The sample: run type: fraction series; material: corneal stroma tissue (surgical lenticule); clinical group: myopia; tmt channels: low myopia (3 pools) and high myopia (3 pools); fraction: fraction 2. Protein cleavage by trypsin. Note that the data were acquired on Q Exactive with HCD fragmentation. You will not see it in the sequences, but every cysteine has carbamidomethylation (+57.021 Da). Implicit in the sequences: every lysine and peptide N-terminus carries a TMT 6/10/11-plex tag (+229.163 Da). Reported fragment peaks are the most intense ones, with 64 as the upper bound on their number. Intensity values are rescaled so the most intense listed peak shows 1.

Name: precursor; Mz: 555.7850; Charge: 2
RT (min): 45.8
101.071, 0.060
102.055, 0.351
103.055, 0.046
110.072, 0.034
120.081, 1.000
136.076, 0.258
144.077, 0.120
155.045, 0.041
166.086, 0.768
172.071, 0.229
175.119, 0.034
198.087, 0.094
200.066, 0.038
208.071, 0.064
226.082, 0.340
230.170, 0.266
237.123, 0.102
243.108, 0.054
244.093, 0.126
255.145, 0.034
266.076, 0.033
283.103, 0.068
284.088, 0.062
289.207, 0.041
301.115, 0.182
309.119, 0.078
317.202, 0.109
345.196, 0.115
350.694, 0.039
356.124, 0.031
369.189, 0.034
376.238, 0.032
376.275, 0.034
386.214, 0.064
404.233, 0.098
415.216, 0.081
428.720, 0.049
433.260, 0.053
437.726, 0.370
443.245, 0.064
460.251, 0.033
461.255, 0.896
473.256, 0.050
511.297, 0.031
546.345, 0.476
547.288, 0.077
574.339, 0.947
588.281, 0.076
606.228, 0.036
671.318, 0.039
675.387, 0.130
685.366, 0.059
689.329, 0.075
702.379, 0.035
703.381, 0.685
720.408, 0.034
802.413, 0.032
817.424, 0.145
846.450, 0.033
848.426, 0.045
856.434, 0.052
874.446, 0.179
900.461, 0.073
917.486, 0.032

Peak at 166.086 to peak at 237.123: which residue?
The difference is 71.037, which corresponds to alanine (A), residue mass 71.037.

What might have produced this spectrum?
SSGIENGAF
Confidence: confident

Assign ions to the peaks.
[(166.086, "y1"), (237.123, "y2"), (317.202, "b1"), (404.233, "b2"), (461.255, "b3"), (574.339, "b4"), (703.381, "b5"), (817.424, "b6"), (874.446, "b7"), (689.329, "y7-H2O"), (443.245, "b3-H2O"), (685.366, "b5-H2O"), (856.434, "b7-H2O"), (289.207, "a1"), (376.238, "a2"), (433.260, "a3"), (546.345, "a4"), (675.387, "a5"), (846.450, "a7"), (144.077, "NG-CO internal"), (172.071, "NG internal"), (226.082, "EN-H2O internal"), (243.108, "NGA internal"), (244.093, "EN internal"), (283.103, "ENG-H2O internal"), (301.115, "ENG internal"), (102.055, "immonium E"), (120.081, "immonium F"), (230.170, "cleaved tag")]

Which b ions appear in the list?
b1, b2, b3, b4, b5, b6 and b7.